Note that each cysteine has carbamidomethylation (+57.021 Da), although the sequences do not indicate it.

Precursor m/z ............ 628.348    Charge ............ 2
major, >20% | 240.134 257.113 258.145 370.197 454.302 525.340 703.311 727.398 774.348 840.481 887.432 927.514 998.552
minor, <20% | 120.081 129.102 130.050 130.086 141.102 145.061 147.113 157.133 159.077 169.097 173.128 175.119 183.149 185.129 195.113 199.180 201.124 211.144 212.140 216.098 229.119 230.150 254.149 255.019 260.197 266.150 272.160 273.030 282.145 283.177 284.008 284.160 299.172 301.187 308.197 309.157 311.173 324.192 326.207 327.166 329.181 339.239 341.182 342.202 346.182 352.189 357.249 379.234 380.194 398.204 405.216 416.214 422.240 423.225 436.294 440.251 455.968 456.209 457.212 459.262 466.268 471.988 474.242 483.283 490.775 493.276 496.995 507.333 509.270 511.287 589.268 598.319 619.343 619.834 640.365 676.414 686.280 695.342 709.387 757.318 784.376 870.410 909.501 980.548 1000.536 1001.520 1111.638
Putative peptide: GSLASLSDAPPLK (99%)
Molecular formula: C55H94N14O19; Theoretical neutral mass: 1254.6820 Da; Explained intensity: 58%; Protein match: Centrosomal protein 43 (CEP43, O95684); Protein's organism: Homo sapiens; Neutral mass: 1254.681 Da
Fragment ions:
| m/z | ion |
|---|---|
| 454.30 | y4+ |
| 927.51 | y9+ |
| 727.40 | y7+ |
| 240.13 | b3-H2O+ |
| 525.34 | y5+ |
| 998.55 | y10+ |
| 258.15 | b3+ |
| 840.48 | y8+ |
| 640.37 | y6+ |
| 357.25 | y3+ |
| 329.18 | b4+ |
| 436.29 | y4-H2O+ |
| 147.11 | y1+ |
| 173.13 | internal-SL-CO |
| 511.29 | b6-H2O+ |
| 185.13 | internal-LA |
| 201.12 | internal-SL |
| 301.19 | a4+ |
| 398.20 | b5-H2O+ |
| 308.20 | internal-PPL |
| 254.15 | internal-SLA-H2O |
| 416.21 | b5+ |
| 980.55 | y10-H2O+ |
| 266.15 | internal-APP |
| 129.10 | y1-H2O+ |
| 909.50 | y9-H2O+ |
| 272.16 | internal-SLA |
| 130.09 | y1-NH3+ |
| 157.13 | internal-LA-CO |
| 784.38 | b9-H2O+ |
| 169.10 | internal-AP |
| 260.20 | y2+ |
| 339.24 | y3-H2O+ |
| 183.15 | internal-PL-CO |
| 1111.64 | y11+ |
| 211.14 | internal-PL |
| 598.32 | b7-H2O+ |
| 490.78 | y10-H2O++ |
| 230.15 | a3+ |
| 311.17 | b4-H2O+ |
| 195.11 | internal-PP |
| 619.83 | precursor-NH3++ |
| 159.08 | internal-AS |
| 709.39 | y7-H2O+ |
| 145.06 | b2+ |
| 379.23 | internal-APPL |
| 619.34 | precursor-H2O++ |
| 141.10 | internal-AP-CO |

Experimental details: Derived from Homo sapiens. The peptide ions were fragmented by HCD.